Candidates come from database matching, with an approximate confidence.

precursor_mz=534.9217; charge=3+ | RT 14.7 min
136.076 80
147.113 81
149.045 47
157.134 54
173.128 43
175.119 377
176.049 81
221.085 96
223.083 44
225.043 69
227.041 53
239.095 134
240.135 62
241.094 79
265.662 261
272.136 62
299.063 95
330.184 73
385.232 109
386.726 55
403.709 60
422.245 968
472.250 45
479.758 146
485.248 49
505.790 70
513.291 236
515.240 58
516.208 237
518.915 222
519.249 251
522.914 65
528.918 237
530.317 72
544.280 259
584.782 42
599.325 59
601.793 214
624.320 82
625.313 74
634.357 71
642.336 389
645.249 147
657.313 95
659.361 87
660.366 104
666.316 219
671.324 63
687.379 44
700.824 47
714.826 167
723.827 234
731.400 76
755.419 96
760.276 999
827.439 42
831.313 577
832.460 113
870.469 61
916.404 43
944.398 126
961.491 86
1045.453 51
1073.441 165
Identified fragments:
* 175.12 = y1 +R
* 530.32 = y4 +QAR
* 265.66 = y4^2
* 659.36 = y5 +E
* 330.18 = y5^2
* 386.73 = y6^2 +L
* 422.25 = y7^2 +A
* 479.76 = y8^2 +D
* 544.28 = y9^2 +E
* 601.79 = y10^2 +D
* 666.32 = y11^2 +E
* 272.14 = b2 +S(fo)R
* 516.21 = b4 +ED
* 645.25 = b5 +E
* 760.28 = b6 +D
* 831.31 = b7 +A
* 944.40 = b8 +L
* 1073.44 = b9 +E
* 714.83 = b12^2 +QAR
* 385.23 = y3-NH3
* 513.29 = y4-NH3
* 642.34 = y5-NH3
* 755.42 = y6-NH3
* 657.31 = y11-H2O^2
* 916.40 = a8
* 1045.45 = a9
* 528.92 = prec-H2O^3
* 485.25 = int. EQAR
Candidate sequences:
* S(fo)REDEDALEQARR - 70%
* (fo)-SREDEDALEQARR - 20%
* other - 10%
These differ only in where the modification sits.
From protein: Bromodomain-containing protein 4 (BRD4, O60885)
Residues: 1262-1274
Organism: Homo sapiens
Measured neutral mass: 1601.743 Da

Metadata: This one is from Homo sapiens. Sample conditions: strain: HEK293T; material: Myc-BRD4 immunoprecipitate gel band; genotype: overexpression of Myc-BRD4. Protein cleavage by trypsin. These are HCD spectra acquired on Orbitrap Fusion Lumos.